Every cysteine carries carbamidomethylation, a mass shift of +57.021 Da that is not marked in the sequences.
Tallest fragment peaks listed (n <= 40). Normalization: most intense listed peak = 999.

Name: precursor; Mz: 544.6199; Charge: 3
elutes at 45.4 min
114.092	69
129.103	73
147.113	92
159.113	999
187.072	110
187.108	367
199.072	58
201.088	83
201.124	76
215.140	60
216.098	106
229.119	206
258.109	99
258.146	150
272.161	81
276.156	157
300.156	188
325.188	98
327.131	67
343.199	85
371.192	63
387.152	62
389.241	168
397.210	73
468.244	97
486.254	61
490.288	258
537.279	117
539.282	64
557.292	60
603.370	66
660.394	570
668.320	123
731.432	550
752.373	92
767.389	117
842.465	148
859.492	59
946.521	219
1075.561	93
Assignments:
  147.113 y1 +K
  276.156 y2 +E
  389.241 y3 +L
  490.288 y4 +T
  603.370 y5 +L
  660.394 y6 +G
  731.432 y7 +A
  859.492 y8 +Q
  946.521 y9 +S
  1075.561 y10 +E
  187.108 b2 +SV
  486.254 b5 +LDA
  557.292 b6 +A
  129.103 y1-H2O
  258.146 y2-H2O
  842.465 y8-NH3
  397.210 b4-H2O
  468.244 b5-H2O
  539.282 b6-H2O
  668.320 b7-H2O
  159.113 a2
  187.072 internal DA
  201.088 internal AE
  201.124 internal LD-CO
  215.140 internal LT
  216.098 internal SQ
  229.119 internal LD
  258.109 internal DAA
  272.161 internal GLT
  300.156 internal LDA
  343.199 internal AGLT
  371.192 internal LDAA
  387.152 internal DAAE
Suggested sequence: SVLDAAESQAGLTLEK
Certainty: 99%
Formula: C69H118N18O27
Monoisotopic mass: 1630.8414 Da
Error: -2.1 ppm
Bond coverage: 12 of 15

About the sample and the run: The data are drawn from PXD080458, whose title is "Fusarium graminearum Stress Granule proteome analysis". Biological source: Fusarium graminearum. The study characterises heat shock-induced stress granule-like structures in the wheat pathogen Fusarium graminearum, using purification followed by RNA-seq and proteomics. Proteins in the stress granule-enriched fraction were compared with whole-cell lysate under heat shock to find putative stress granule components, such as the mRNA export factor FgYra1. Sample conditions: extract: stress granule-enriched fraction. Proteolysis was carried out with trypsin. Recorded on Q Exactive.